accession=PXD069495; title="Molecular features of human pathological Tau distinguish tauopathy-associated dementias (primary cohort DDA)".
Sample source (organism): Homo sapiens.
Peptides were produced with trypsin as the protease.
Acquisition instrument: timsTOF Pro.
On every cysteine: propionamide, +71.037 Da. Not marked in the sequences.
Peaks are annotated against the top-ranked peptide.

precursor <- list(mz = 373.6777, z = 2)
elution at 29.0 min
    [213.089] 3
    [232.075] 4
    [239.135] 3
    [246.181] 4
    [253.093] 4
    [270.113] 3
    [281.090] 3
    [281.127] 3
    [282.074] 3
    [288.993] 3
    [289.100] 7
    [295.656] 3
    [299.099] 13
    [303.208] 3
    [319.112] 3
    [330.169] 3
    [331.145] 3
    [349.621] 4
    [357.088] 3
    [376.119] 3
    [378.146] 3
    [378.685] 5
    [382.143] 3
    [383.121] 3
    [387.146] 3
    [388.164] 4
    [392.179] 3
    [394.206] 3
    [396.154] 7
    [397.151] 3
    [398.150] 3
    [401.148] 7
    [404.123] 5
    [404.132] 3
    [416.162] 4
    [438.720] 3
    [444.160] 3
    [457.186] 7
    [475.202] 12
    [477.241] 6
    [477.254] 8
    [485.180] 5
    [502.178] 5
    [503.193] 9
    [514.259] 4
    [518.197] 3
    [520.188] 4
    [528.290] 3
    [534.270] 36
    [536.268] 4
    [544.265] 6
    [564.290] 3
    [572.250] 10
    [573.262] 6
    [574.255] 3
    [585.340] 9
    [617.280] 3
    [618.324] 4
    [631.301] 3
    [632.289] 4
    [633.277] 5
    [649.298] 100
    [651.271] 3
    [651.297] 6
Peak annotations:
| m/z | ion |
|---|---|
| 213.089 | b(2) |
| 239.135 | y(4)(2+) |
| 246.181 | y(2) |
| 270.113 | b(3) |
| 289.100 | internal GCG |
| 303.208 | y(3) |
| 331.145 | internal CGV |
| 416.162 | a(4) |
| 444.160 | b(4) |
| 477.254 | y(4) |
| 534.270 | y(5) |
| 631.301 | y(6)-H2O |
| 632.289 | y(6)-NH3 |
| 649.298 | y(6) |
Peptide candidates:
1. PDGCGVK: 95%
Calculated mass: 745.3429 Da
Explained intensity: 44%
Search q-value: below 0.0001
Neutral mass: 745.341 Da
Peptide ends: one end was not made by the enzyme
Residues the ladder does not order: V6-K7